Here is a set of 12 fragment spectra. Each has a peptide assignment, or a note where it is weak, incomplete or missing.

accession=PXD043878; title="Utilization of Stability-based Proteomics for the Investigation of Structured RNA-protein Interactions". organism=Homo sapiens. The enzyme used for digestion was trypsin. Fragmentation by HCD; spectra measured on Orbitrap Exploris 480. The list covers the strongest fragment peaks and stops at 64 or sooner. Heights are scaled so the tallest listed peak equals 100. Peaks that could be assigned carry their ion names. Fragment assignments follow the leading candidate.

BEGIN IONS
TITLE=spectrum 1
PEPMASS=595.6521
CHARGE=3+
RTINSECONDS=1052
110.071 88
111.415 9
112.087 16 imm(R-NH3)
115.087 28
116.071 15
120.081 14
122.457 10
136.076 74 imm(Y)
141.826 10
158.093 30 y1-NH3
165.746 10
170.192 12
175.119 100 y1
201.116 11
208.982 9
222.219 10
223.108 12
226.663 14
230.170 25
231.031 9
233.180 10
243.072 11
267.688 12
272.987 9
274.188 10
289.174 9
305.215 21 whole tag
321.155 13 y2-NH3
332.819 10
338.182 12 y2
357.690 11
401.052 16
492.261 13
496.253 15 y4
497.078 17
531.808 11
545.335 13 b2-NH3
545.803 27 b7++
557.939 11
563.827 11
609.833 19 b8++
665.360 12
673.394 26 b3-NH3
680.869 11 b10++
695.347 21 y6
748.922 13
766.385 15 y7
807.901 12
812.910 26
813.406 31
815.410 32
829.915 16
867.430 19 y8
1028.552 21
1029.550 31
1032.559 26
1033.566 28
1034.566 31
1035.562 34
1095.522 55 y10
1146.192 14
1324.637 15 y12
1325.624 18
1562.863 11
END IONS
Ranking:
1) (tmtpro)-RTQPMTAQAASYR (prob. 99%)
Molecular formula: C69[13C]7H126N22[15N]2O23S
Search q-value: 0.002
Order not shown by the fragments: T2-Q3, P4-M5

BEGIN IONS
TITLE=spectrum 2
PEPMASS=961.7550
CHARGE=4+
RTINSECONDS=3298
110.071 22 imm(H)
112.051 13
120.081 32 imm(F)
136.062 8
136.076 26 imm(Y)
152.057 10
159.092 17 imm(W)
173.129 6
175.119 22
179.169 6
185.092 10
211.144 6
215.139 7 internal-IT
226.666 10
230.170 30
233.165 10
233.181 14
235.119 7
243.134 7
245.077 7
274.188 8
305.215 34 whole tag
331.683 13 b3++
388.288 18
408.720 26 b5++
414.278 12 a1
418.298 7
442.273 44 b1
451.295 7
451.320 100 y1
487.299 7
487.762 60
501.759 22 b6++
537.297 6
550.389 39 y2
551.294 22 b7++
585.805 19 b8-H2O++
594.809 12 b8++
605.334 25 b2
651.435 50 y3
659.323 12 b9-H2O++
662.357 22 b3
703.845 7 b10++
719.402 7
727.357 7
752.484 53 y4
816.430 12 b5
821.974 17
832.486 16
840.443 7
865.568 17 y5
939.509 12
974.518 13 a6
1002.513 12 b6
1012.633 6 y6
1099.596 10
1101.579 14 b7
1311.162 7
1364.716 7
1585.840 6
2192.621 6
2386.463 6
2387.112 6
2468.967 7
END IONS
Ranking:
1) (tmtpro)-HYGPGWVSM(ox)ANAGK(tmtpro)DTN(deam)GSQFFITTVK(tmtpro) via the M+1 peak (prob. 60%)
2) (tmtpro)-HYGPGWVSM(ox)ANAGK(tmtpro)DTNGSQFFITTVK(tmtpro) via the M+2 peak (prob. 15%)
3) (tmtpro)-HYGPGWVSM(ox)AN(deam)AGK(tmtpro)DTNGSQFFITTVK(tmtpro) via the M+1 peak (prob. 10%)
4) anything else (prob. 15%)

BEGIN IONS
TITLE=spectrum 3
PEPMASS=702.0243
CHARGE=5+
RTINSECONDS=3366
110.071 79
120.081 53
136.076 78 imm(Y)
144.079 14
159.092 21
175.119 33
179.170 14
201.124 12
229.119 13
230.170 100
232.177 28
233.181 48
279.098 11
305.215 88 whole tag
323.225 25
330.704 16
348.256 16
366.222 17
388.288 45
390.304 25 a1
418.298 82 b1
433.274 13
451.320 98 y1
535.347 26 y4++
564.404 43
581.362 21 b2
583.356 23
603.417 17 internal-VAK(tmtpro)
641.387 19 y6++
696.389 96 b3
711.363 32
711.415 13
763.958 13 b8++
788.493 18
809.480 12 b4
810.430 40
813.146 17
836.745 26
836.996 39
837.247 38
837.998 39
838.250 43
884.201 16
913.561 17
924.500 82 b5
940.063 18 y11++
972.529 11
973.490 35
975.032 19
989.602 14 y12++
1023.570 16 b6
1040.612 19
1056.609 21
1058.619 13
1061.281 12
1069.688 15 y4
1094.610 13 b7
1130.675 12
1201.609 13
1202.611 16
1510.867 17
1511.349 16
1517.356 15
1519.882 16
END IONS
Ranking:
1) (tmtpro)-LYDIDVAK(tmtpro)VNTLIRPDGEK(tmtpro)K(tmtpro) via the M+2 peak (prob. 99%)
Molecular formula: C134[13C]28H271N31[15N]8O44
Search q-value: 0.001
Order not shown by the fragments: N10-R14, P15-D16, G17-K19

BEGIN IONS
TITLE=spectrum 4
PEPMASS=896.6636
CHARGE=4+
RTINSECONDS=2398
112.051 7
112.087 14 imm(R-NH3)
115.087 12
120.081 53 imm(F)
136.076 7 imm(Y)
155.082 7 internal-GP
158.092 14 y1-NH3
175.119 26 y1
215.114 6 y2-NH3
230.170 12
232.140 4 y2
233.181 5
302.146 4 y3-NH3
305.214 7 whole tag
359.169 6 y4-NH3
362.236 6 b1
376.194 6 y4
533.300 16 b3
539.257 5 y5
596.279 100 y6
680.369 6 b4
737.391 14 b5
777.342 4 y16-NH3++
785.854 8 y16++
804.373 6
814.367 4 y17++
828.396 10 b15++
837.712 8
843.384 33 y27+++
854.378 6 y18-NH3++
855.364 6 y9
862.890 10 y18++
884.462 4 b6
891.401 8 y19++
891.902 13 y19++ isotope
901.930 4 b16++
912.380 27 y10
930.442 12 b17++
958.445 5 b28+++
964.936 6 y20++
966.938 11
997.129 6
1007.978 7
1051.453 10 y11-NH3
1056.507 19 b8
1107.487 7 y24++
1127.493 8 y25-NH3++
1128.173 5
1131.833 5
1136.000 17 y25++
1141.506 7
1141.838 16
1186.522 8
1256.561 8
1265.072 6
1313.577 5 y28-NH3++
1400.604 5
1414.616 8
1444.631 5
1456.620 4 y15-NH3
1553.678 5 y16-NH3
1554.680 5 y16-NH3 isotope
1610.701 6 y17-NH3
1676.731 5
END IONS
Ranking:
1) (tmtpro)-GGNFGFGDSR(me)GGGGNFGPGPGSNFRGGSDGYGSGR (prob. 85%)
2) anything else (prob. 15%)
Molecular formula: C146[13C]7H220N48[15N]2O51
Order not shown by the fragments: G2-N3, G7-D8, S9-R10, G12-N15, P20-R25, G27-S28, G32-S33

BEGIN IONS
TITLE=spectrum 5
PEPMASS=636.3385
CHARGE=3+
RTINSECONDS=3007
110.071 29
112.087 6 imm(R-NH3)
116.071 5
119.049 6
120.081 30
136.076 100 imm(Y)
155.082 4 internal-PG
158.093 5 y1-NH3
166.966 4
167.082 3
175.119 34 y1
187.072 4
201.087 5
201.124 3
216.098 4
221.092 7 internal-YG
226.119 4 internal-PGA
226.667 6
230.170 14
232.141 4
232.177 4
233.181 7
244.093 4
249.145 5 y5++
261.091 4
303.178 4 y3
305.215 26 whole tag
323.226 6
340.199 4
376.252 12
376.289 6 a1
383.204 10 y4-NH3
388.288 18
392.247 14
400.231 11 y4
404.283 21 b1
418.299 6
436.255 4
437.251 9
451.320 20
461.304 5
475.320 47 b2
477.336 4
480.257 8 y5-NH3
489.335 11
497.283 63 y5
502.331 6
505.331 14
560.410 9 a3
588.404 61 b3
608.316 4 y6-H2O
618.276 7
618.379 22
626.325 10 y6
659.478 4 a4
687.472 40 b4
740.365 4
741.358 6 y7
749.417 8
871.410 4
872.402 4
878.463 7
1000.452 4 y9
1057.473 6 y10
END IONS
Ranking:
1) (tmtpro)-VALVYGQMN(deam)EPPGAR (prob. 85%)
2) (tmtpro)-VALVYGQ(deam)MNEPPGAR (prob. 10%)
Molecular formula: C78[13C]7H136N20[15N]2O25S
Order not shown by the fragments: Q7-M8, G13-A14

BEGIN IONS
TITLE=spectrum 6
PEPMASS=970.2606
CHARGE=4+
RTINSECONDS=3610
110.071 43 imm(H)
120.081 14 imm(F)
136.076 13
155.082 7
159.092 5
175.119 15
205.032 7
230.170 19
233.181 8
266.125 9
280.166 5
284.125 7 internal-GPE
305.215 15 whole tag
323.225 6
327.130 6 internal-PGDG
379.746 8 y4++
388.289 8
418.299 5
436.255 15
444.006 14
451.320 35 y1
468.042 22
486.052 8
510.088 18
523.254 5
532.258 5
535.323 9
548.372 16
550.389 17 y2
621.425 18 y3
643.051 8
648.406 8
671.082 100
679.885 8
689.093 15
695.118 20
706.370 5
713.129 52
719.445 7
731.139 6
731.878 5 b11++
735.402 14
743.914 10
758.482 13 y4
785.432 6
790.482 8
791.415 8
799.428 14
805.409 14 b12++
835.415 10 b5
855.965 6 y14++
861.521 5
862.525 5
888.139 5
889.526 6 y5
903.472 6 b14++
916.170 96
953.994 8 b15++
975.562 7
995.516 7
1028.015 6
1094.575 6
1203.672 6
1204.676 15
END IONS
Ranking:
1) (tmtpro)-SQAEDVRVEGSFPVTM(ox)LPGDGVGPELMHAVK(tmtpro) via the M+1 peak (prob. 85%)
2) anything else (prob. 15%)
Molecular formula: C157[13C]14H276N40[15N]4O53S2
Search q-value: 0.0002
Order not shown by the fragments: S1-D5, V6-S11, P13-V14, M16-L17, P18-L26

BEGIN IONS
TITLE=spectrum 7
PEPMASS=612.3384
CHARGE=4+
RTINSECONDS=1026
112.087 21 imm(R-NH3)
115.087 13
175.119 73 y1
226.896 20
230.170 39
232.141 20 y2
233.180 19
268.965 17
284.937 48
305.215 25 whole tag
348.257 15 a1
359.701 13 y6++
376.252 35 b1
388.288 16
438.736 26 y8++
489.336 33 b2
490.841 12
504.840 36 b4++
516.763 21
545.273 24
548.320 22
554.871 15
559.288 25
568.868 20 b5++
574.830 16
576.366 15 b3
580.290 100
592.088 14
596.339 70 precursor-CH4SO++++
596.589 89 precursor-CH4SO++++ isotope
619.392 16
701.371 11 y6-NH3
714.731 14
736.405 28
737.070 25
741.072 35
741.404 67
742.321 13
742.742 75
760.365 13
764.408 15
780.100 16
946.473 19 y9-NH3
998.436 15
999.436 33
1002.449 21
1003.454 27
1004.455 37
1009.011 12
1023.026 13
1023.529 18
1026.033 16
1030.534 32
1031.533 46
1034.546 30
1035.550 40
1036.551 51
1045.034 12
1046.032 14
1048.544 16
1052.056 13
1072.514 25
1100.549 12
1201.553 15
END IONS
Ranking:
1) (tmtpro)-ALSK(tmtpro)QEM(ox)ASASSSQR(me2)GR (prob. 85%)
2) anything else (prob. 15%)
Molecular formula: C88[13C]14H178N28[15N]4O34S
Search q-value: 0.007
Order not shown by the fragments: E6-S9, A10-S11, S12-R15

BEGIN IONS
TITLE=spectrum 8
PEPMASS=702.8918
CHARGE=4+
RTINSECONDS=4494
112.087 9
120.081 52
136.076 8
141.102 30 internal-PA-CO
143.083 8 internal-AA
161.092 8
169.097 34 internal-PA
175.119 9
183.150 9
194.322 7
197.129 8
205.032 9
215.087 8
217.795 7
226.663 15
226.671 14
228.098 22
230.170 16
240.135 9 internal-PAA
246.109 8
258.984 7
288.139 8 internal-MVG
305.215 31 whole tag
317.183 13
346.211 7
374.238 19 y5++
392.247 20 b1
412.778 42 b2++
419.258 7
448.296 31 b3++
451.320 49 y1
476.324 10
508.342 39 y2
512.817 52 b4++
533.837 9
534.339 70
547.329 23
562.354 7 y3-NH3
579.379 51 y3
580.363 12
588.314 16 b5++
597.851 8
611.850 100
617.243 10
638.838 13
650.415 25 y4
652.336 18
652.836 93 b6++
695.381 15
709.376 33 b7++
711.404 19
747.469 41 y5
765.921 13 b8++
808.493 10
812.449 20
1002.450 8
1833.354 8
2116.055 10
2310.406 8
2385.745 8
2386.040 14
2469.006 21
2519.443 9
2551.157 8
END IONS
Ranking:
1) (tmtpro)-SK(tmtpro)AEC(triox)EILMMVGLPAAGK(tmtpro) (prob. 90%)
Molecular formula: C103[13C]21H213N23[15N]6O36S3
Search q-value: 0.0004
Order not shown by the fragments: M9-L13

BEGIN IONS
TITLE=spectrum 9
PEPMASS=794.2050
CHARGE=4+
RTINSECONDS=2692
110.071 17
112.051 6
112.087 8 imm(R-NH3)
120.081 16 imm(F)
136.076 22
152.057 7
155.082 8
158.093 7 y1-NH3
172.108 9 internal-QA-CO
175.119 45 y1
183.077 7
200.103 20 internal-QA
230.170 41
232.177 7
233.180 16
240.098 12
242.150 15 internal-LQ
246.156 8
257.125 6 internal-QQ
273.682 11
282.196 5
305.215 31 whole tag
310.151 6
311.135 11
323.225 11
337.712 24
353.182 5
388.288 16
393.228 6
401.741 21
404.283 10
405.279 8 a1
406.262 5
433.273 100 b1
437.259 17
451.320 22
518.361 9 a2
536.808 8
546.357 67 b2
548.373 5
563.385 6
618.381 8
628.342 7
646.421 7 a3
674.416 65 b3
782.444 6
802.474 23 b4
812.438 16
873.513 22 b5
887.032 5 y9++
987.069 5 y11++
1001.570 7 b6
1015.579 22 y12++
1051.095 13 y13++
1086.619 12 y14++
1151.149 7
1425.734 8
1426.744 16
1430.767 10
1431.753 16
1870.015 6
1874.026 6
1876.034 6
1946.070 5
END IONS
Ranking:
1) (tmtpro)-QLQQAQAAGAEQEVEK(tmtpro)FTK(tmtpro)R via the M+1 peak (prob. 99%)
Molecular formula: C120[13C]21H233N33[15N]6O42
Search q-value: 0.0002
Order not shown by the fragments: A10-E11, Q12-K19

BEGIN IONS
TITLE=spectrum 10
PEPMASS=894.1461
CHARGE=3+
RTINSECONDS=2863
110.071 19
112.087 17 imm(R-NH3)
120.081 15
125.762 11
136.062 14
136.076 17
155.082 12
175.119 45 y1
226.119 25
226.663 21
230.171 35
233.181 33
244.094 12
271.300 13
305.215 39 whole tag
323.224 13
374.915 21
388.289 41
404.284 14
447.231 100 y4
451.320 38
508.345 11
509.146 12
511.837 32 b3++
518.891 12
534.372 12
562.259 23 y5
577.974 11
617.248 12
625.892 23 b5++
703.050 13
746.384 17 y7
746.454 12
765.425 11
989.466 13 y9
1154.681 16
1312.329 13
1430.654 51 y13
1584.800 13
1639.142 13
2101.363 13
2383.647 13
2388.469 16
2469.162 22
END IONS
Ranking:
1) (tmtpro)-K(tmtpro)VWLDPNETNEIAN(deam)ANSR (prob. 90%)
Molecular formula: C104[13C]14H188N28[15N]4O38
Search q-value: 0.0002
Order not shown by the fragments: K1-W3, L4-D5, P6-T9, N10-E11, I12-A13, A15-S17

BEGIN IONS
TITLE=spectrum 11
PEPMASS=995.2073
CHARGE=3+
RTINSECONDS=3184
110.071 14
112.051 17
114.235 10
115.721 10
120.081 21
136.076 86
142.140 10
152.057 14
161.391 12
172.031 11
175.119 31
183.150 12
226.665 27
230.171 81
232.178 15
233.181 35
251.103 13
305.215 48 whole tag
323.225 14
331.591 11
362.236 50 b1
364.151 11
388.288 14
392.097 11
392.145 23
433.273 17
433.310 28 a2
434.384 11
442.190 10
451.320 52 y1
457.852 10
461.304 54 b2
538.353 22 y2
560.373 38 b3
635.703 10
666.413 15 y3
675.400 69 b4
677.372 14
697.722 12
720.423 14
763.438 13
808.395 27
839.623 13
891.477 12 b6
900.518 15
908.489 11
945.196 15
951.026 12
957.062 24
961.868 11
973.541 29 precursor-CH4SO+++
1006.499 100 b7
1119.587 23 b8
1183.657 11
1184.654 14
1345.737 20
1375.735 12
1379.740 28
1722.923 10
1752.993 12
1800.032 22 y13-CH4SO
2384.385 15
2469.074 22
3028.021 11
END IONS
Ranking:
1) (tmtpro)-GVVDSEDLPLNISREM(ox)LQQSK(tmtpro) via the M+1 peak (prob. 90%)
Molecular formula: C115[13C]14H218N30[15N]4O43S
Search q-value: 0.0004
Order not shown by the fragments: S5-E6, P9-Q18

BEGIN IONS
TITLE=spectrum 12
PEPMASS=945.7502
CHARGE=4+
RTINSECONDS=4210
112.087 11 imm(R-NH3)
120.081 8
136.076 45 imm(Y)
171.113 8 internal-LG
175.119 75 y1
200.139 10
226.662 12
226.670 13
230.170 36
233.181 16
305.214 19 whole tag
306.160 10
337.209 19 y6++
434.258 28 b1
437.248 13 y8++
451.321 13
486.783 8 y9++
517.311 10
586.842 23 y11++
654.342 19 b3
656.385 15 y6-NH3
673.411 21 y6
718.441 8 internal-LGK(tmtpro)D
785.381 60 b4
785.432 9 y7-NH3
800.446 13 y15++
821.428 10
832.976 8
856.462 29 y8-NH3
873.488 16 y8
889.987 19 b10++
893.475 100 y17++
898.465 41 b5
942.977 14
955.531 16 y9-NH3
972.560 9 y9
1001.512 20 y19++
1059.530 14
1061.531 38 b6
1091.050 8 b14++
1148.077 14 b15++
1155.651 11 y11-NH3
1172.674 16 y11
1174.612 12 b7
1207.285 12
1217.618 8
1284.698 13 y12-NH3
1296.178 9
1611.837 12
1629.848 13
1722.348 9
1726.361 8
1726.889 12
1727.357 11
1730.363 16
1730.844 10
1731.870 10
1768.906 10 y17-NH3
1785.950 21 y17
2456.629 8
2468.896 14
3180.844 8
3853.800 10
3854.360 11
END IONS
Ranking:
1) (tmtpro)-EYGMIYLGK(tmtpro)DTN(deam)GENIAESLVAEGLATRR (prob. 99%)
Molecular formula: C152[13C]14H269N39[15N]4O54S
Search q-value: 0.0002
Order not shown by the fragments: Y2-G3, G8-D10, T11-N12, G13-E14, I16-E18, S19-L20, A22-E23, G24-R28